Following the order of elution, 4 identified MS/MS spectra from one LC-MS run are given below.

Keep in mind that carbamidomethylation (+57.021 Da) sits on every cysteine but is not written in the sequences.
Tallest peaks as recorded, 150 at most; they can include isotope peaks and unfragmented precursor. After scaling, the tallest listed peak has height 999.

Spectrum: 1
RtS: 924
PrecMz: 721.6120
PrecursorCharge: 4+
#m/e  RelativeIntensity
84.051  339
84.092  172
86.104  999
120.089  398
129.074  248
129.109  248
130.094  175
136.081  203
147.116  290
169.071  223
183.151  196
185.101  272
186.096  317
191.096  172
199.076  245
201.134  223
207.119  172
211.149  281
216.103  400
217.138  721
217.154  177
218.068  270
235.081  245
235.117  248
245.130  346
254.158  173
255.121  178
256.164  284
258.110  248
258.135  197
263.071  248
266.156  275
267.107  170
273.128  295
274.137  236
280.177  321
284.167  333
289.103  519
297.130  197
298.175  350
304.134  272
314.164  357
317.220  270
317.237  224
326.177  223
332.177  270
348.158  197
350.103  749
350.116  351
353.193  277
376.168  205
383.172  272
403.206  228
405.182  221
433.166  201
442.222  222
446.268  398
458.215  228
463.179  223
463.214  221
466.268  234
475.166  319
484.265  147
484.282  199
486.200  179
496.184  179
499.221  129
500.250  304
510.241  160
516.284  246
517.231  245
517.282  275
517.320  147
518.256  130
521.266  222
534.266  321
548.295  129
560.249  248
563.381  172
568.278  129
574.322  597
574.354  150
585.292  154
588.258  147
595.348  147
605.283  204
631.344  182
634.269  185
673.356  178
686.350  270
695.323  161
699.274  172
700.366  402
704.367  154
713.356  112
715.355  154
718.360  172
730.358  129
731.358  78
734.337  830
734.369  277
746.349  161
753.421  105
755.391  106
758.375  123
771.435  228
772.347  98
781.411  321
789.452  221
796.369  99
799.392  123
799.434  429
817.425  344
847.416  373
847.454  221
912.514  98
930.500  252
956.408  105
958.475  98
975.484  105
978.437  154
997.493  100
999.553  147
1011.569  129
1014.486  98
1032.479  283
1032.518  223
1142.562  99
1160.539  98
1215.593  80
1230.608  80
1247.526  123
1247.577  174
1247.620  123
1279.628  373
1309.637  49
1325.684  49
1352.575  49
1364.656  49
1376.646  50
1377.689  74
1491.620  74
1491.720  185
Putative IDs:
- LPSVSFSVISM[Oxidation]DLPFSQGQICGAEGIK: 90%
Theoretical neutral mass: 2882.4194 Da
From protein: Thiol peroxidase (tpx, O25151)
Observed mass: 2882.419 Da
Residues whose order the peaks leave open: L1-P2, V4-S5, S7-D12, P14-F15, S16-Q17, G22-A23, G25-I26
Marked peaks: 734.337 [y7] | 574.322 [y6] | 799.434 [b8-H2O] | 700.366 [b7-H2O] | 446.268 [y4] | 1279.628 [b12] | 298.175 [b3] | 147.116 [y1] | 211.149 [b2] | 317.220 [y3] | 466.268 [b5-H2O] | 1032.518 [y10] | 847.454 [y8] | 484.282 [b5] | 183.151 [a2] | 1491.720 [y14] | 631.344 [b6] | 999.553 [b10-H2O] | 1247.620 [y12] | 975.484 [y9] | 1142.562 [y11-H2O] | 912.514 [b9-H2O] | 958.475 [y9-NH3] | 1376.646 [y13-H2O]

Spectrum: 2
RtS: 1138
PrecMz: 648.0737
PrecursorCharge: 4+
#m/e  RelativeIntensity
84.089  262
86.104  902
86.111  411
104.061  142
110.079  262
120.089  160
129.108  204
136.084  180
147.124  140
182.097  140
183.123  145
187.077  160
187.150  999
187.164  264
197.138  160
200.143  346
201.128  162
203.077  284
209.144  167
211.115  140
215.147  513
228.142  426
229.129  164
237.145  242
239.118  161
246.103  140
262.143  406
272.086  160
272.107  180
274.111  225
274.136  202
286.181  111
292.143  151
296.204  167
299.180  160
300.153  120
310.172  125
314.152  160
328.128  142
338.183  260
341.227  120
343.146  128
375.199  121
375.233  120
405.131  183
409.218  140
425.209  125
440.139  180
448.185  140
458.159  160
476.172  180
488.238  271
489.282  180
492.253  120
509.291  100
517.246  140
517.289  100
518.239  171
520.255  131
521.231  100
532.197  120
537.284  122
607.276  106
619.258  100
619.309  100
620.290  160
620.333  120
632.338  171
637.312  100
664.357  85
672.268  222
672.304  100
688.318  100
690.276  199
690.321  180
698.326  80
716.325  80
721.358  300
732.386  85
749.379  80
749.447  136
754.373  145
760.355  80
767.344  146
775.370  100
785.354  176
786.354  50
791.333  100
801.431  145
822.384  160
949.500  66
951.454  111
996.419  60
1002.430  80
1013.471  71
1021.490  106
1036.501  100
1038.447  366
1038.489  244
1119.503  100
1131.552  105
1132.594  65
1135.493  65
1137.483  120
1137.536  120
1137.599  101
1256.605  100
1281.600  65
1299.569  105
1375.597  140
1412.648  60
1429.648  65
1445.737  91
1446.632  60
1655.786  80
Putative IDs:
- TLADSSDILNIATHVSETTMNLDK: 90%
Theoretical neutral mass: 2588.2640 Da
From protein: HAMP domain-containing protein (EGW01_07330, A0A3N5CDI0)
Observed mass: 2588.266 Da
Residues whose order the peaks leave open: T1-A3, D4-S5, S6-A12, T13-H14, E17-T18, T19-N21, D23-K24
Marked peaks: 262.143 [y2] | 721.358 [y6] | 488.238 [b5] | 1038.489 [y9] | 785.354 [b8-H2O] | 375.233 [y3] | 1137.536 [y10] | 286.181 [b3] | 951.454 [y8] | 688.318 [y12²⁺] | 1256.605 [y11-H2O] | 1655.786 [y15-H2O] | 1013.471 [b10-NH3] | 1429.648 [y13-NH3] | 786.354 [b8-H2O M+1]

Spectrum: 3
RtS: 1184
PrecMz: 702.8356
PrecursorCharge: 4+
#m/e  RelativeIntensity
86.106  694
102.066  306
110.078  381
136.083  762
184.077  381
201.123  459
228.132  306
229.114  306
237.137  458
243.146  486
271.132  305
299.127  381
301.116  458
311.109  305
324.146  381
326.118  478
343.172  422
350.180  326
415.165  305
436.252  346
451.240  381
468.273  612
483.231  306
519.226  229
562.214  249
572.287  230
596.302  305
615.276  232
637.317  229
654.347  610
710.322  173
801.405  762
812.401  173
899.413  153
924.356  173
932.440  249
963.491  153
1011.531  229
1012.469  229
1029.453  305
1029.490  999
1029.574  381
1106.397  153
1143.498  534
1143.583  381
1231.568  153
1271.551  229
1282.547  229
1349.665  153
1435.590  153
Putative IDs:
- NDANLSLATIEMTYQNPMFWHVGR: 90%
Theoretical neutral mass: 2807.3160 Da
Observed mass: 2807.313 Da
Residues whose order the peaks leave open: N1-A3, L5-S6, L7-Q15, H21-R24
Marked peaks: 1029.490 [y8] | 801.405 [y6] | 468.273 [y4] | 654.347 [y5] | 301.116 [b3] | 451.240 [y4-NH3] | 415.165 [b4] | 932.440 [y7] | 615.276 [b6] | 572.287 [y9²⁺] | 637.317 [y5-NH3] | 1012.469 [y8-NH3]

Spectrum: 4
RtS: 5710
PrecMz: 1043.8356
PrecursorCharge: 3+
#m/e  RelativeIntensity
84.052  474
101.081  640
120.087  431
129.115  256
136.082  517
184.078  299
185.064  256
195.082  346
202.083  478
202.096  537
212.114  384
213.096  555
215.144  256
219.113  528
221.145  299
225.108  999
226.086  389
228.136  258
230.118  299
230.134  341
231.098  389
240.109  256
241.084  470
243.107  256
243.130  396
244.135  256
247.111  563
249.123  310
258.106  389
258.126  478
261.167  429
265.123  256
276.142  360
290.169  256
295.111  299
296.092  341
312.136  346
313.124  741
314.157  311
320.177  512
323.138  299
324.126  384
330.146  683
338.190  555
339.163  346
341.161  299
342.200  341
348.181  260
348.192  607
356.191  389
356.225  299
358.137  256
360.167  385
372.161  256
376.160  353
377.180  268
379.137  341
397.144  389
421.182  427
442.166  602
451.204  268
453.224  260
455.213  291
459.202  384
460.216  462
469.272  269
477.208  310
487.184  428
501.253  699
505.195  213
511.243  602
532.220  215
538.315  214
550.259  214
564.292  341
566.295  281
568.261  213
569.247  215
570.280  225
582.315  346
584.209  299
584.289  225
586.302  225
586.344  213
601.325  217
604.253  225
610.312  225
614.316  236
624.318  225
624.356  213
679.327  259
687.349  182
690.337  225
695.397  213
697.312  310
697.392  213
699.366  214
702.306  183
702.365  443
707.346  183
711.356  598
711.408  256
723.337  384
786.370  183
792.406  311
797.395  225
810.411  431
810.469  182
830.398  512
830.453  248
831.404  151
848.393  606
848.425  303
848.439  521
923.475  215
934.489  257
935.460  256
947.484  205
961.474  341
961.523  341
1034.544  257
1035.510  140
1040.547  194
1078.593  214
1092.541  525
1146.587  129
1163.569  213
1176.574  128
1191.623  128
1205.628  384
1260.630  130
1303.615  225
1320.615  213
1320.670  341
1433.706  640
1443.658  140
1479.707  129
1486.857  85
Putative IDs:
- SNQEYTFQTEINQLLDLMIHSLYSNK: 90%
Theoretical neutral mass: 3128.5125 Da
From protein: Chaperone protein HtpG (htpG, P56116)
Observed mass: 3128.485 Da
Residues whose order the peaks leave open: S1-N2, E4-L15, S21-L22, S24-K26
Marked peaks: 330.146 [b3] | 348.192 [y3] | 442.166 [b4-NH3] | 511.243 [y4] | 711.356 [y6] | 1092.541 [y9] | 202.083 [b2] | 356.191 [y6²⁺] | 1205.628 [y10] | 312.136 [b3-H2O] | 961.523 [y8] | 1320.670 [y11] | 848.425 [y7] | 1303.615 [y11-NH3]

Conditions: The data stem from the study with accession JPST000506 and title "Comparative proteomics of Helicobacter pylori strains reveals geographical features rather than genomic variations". Bacterial cell lysates digested with trypsin, with phosphopeptide analysis; LC-MS/MS on Q Exactive and TripleTOF 5600 instruments. The sample: organism: Helicobacter pylori. Protease used: trypsin.